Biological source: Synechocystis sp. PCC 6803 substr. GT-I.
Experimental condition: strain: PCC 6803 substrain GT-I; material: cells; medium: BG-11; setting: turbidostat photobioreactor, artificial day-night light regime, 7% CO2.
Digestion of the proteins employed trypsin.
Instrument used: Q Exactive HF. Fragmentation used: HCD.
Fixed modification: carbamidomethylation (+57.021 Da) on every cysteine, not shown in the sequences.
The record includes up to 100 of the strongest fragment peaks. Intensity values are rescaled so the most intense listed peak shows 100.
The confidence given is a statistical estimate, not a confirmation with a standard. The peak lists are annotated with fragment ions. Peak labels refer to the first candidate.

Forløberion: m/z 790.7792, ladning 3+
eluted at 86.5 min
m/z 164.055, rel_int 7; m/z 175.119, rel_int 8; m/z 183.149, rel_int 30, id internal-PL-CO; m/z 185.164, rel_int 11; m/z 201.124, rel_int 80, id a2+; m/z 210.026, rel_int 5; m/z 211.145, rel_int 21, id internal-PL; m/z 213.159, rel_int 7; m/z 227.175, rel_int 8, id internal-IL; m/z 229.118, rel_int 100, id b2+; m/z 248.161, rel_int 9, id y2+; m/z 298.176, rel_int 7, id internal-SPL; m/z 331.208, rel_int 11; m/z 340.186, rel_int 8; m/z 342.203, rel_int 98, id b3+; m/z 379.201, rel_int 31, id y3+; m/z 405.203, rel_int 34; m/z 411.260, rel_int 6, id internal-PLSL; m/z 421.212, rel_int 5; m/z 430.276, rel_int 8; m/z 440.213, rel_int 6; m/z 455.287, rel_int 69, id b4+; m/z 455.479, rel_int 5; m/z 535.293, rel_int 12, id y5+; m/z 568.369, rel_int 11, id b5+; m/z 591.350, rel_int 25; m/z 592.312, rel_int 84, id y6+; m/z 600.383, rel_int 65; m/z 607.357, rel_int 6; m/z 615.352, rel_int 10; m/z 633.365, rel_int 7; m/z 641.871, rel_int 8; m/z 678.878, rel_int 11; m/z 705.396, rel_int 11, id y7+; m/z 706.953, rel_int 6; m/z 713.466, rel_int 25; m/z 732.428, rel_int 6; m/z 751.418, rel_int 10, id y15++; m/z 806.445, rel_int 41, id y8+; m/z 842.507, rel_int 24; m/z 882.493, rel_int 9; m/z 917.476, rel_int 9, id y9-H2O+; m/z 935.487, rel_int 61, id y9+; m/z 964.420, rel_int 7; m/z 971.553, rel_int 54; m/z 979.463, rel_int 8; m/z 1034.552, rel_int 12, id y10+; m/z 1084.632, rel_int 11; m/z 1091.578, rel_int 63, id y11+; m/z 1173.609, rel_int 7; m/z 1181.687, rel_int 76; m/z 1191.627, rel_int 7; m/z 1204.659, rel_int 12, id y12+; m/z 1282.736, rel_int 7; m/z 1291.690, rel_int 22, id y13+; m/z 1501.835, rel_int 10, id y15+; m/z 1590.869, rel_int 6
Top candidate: DILLLDVSPLSLGVETLGGVMTK
ID confidence: very strong, 99%
Precursor mass error: +1.3 ppm
Intensity explained: 62%
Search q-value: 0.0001
Residues the ladder does not order: D1-I2, D6-S8, P9-L10, G19-V20, T22-K23
Likely co-fragmented peptide: LVTYGVVSGDVTPIEEIGLVGVR (3+), giving y1+ 175.12, b2+ 213.16, y3+ 331.21, y4+ 430.28, y6+ 600.38, b6+ 633.37, y7+ 713.47, b7+ 732.43, y8+ 842.51, y9+ 971.55, y10+ 1084.63, y11+ 1181.69, b12+ 1191.63, y12+ 1282.74